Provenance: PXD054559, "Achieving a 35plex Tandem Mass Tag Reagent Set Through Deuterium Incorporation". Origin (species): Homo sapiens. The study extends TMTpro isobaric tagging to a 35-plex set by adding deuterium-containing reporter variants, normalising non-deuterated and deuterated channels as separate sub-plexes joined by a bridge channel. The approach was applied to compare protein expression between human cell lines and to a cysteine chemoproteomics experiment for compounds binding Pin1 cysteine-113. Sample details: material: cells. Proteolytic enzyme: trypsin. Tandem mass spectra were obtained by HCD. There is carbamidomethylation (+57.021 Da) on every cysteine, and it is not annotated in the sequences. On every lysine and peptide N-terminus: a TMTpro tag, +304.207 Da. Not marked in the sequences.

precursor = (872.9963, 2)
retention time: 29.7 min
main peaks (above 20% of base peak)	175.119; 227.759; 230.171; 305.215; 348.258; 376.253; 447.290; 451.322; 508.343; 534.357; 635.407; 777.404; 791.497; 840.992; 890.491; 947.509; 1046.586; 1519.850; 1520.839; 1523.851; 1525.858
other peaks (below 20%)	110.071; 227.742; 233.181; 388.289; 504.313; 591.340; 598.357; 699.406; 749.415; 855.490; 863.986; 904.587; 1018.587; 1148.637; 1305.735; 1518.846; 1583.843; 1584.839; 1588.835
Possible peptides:
#1 AAGSGELGVTM(ox)K	0.99
Elemental formula: C62[13C]14H131N15[15N]4O24S
Share of listed intensity explained: 64%
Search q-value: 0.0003
Protein: Filamin-B (FLNB, O75369)
Interpreted peaks: 451.322 (y1), 598.357 (y2), 699.406 (y3), 855.490 (y5), 376.253 (b1), 447.290 (b2), 504.313 (b3), 591.340 (b4), 777.404 (b6), 890.491 (b7), 947.509 (b8), 1046.586 (b9), 534.357 (y2-CH4SO), 635.407 (y3-CH4SO), 791.497 (y5-CH4SO), 904.587 (y6-CH4SO), 1305.735 (y11-CH4SO), 348.258 (a1), 749.415 (a6), 1018.587 (a9), 840.992 (precursor-CH4SO++), 863.986 (precursor-H2O++), 305.215 (intact tag)